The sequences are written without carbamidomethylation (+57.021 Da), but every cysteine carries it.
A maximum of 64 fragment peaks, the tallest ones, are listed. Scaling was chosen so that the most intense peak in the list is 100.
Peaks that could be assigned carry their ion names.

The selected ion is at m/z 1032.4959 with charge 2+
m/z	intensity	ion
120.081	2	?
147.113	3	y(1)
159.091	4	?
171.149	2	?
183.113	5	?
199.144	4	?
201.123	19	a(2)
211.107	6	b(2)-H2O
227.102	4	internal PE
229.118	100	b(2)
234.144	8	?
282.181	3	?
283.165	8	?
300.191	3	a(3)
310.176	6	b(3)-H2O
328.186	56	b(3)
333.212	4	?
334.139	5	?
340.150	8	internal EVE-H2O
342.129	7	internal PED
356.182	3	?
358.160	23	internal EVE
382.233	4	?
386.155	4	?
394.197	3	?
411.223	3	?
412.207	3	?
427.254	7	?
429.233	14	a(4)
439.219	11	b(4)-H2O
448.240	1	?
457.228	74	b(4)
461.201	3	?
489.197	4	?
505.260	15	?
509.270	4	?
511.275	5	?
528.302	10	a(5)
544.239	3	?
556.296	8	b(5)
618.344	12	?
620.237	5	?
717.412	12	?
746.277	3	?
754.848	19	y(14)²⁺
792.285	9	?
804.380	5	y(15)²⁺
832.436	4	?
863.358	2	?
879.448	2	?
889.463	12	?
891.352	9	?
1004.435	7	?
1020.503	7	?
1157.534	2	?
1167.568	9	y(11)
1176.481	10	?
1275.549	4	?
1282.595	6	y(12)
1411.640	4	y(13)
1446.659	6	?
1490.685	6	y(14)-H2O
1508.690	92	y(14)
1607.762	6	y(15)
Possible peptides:
- VEVEVPEDYMGDVIGDVAK | 0.90
PTMs: none; Error: +0.2 ppm; Share of listed intensity explained: 70%; Precursor neutral mass: 2062.977 Da; Order taken from the database: V1-E2, Y9-A18

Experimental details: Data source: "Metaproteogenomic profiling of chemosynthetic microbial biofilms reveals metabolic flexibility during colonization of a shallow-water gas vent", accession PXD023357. Sample details: organism: microbial mat metagenome (Epsilon- and Gammaproteobacteria); material: filamentous microbial biofilm; setting: shallow-water marine gas vent, about 3 m depth; extract: total protein, Laemmli buffer and urea, in-gel trypsin digest; method: label-free nanoLC-MS/MS, C18, Q Exactive HF, data-dependent acquisition. enzyme=trypsin.